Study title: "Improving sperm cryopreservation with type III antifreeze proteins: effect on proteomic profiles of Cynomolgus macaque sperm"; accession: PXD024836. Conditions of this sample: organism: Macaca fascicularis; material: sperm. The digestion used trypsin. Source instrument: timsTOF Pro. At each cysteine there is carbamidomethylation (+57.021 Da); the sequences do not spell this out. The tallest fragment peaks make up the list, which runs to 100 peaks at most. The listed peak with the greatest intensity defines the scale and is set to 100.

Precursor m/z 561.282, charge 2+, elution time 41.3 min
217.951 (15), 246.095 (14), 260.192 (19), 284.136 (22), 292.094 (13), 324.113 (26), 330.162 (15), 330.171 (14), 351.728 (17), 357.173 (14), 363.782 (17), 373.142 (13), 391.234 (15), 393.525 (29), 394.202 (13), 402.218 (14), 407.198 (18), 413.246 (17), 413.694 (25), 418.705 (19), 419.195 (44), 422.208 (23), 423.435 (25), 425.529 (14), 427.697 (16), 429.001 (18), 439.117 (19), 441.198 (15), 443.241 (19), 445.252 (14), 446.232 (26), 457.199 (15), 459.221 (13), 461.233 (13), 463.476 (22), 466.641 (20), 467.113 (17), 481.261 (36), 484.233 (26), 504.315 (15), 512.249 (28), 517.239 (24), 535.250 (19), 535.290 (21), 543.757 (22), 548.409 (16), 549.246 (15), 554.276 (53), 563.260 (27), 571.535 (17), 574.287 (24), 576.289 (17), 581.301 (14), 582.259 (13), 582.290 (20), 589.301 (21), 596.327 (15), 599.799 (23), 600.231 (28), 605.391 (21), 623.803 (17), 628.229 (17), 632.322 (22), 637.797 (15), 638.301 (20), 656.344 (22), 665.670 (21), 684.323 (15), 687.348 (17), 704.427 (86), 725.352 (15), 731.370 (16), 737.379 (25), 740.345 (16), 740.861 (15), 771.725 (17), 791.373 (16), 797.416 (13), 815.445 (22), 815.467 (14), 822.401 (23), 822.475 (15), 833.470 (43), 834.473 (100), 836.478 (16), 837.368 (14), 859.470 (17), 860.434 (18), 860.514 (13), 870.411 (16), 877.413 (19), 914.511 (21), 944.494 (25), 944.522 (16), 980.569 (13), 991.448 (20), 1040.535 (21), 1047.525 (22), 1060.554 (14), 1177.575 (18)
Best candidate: CQETVLMIK
Certainty: leaning, 80%
Matched peaks: 260.192: y2, 391.234: y3, 504.315: y4, 704.427: y6, 833.470: y7, 481.261: y8²⁺, 815.467: y7-H2O, 944.494: y8-NH3, 600.231: b5-H2O